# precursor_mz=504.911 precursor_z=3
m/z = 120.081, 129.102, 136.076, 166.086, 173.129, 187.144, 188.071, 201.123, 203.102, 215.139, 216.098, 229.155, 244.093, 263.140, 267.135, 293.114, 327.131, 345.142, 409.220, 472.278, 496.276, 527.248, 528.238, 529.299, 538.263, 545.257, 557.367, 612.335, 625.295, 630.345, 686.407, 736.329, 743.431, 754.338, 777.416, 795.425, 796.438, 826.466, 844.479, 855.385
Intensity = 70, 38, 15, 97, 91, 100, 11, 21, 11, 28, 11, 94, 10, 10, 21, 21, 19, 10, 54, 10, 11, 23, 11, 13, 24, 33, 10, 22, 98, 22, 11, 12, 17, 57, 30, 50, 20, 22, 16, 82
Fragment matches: imm. Y = 136.076 | a2 = 173.129 | b2 = 201.123 | int(ENT-H2O) = 327.131 | int(ENT) = 345.142 | y3 = 409.220 | b5-H2O = 527.248 | y4 = 538.263 | b5 = 545.257 | y5 = 625.295 | y6-H2O = 736.329 | y6 = 754.338 | y7 = 855.385
Candidate: SLENTLTESEARY [99%]
Modifications: none
Molecular formula: C63H101N17O26
Explained intensity: 41%
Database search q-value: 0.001
Observed mass: 1511.711 Da

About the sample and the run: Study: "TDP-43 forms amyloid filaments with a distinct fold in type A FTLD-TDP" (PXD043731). Organism(s): Homo sapiens. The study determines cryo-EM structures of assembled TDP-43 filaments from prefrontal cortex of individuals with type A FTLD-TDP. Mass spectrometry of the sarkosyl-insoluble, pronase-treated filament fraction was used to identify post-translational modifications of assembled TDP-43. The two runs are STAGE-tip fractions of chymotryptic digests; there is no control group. Proteins were cut into peptides with chymotrypsin. Recorded with HCD fragmentation (instrument: Orbitrap Eclipse).